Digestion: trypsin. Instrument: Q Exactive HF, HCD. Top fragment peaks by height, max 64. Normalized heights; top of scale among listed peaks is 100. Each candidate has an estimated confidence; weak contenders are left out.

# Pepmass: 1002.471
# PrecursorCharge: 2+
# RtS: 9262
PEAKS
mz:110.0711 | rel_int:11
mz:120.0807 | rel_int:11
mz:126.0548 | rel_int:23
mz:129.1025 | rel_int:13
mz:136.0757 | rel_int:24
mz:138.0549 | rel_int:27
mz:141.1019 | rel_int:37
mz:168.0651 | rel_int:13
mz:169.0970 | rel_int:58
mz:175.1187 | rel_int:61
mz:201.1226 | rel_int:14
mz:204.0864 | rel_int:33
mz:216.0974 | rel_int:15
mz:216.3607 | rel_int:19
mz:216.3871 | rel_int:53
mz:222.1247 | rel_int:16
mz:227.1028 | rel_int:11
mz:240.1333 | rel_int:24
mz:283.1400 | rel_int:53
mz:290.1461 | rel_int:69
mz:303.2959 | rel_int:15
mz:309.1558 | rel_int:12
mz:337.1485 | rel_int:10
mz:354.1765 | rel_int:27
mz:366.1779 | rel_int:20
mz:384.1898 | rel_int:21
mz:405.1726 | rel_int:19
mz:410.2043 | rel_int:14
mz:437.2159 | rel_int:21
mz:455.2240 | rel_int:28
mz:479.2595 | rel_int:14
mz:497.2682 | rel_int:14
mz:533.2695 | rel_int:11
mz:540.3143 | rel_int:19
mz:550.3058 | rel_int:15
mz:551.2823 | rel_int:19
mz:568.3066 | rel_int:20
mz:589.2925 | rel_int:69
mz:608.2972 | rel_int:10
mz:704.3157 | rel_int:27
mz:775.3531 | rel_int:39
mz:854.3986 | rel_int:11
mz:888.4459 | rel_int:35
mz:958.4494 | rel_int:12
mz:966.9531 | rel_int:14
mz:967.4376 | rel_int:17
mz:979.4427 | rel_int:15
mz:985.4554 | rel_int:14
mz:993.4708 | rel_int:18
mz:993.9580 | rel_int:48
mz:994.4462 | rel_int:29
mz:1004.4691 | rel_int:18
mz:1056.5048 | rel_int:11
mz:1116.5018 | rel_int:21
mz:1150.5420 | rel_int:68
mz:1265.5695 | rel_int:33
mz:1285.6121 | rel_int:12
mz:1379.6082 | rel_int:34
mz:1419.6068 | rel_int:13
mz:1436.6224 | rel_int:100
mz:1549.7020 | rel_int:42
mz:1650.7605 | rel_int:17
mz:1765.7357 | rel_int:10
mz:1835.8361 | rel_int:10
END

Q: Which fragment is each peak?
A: 175.1187 is y1 | 290.1461 is y2 | 405.1726 is y3 | 589.2925 is y5 | 704.3157 is y6 | 775.3531 is y7 | 888.4459 is y8 | 1150.5420 is y10 | 1265.5695 is y11 | 1379.6082 is y12 | 1436.6224 is y13 | 1549.7020 is y14 | 1650.7605 is y15 | 1835.8361 is y17 | 966.9531 is y18^2 | 169.0970 is b2 | 240.1333 is b3 | 354.1765 is b4 | 455.2240 is b5 | 568.3066 is b6 | 854.3986 is b9 | 1116.5018 is b11 | 985.4554 is y9-H2O | 1419.6068 is y13-NH3 | 958.4494 is y18-NH3^2 | 222.1247 is b3-H2O | 337.1485 is b4-NH3 | 437.2159 is b5-H2O | 550.3058 is b6-H2O | 551.2823 is b6-NH3 | 608.2972 is b7-NH3 | 141.1019 is a2 | 540.3143 is a6 | 993.4708 is precursor-H2O^2 | 993.9580 is precursor-NH3^2 | 216.0974 is NT internal | 283.1400 is PAN internal | 384.1898 is PANT internal | 497.2682 is PANTL internal | 120.0807 is imm. F

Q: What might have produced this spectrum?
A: APANTLGNDFDLADALDDR
Confidence: 99%